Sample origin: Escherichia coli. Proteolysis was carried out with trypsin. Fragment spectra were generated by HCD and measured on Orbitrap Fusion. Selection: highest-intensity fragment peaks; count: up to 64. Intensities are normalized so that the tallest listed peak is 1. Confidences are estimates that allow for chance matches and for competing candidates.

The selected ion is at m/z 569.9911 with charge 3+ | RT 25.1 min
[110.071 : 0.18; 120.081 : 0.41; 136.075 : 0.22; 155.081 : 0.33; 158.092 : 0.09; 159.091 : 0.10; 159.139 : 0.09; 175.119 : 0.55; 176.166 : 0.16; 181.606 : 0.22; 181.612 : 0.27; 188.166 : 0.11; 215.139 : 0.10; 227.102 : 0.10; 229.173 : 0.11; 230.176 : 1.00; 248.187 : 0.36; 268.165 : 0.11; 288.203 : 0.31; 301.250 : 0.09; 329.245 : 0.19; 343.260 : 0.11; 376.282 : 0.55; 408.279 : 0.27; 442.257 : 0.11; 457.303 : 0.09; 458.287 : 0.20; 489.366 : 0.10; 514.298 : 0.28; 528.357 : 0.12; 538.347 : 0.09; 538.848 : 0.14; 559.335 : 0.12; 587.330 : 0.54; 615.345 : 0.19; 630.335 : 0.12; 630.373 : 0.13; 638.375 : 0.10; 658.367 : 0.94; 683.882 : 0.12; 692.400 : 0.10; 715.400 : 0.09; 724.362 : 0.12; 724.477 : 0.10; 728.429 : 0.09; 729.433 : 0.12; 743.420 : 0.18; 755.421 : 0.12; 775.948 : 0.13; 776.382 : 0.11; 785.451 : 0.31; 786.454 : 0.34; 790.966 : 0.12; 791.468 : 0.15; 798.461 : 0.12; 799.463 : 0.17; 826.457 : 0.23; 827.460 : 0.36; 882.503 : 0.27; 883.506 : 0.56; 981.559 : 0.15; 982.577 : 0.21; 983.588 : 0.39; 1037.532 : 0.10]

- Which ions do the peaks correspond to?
  175.119 = y1 +R; 288.203 = y2 +L; 514.298 = y4 +PE; 615.345 = y5 +T; 728.429 = y6 +I; 785.451 = y7 +G; 882.503 = y8 +P; 458.287 = b2 +[+229.1629]-VE; 587.330 = b3 +E; 658.367 = b4 +A; 755.421 = b5 +P; 826.457 = b6 +A; 158.092 = y1-NH3; 559.335 = a3; 798.461 = a6; 268.165 = PGI internal

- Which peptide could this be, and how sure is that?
  [+229.1629]-VEEAPAPGITPELR
Posterior probability: 99%

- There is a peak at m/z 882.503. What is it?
  At m/z 882.503 the ion is y8, which denotes the last 8 residues (PGITPELR), charge 1+.

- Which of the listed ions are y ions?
  y1, y2, y4, y5, y6, y7 and y8.

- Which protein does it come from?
  Biotin carboxylase (accC, Q8X9B6), residues 240 to 253.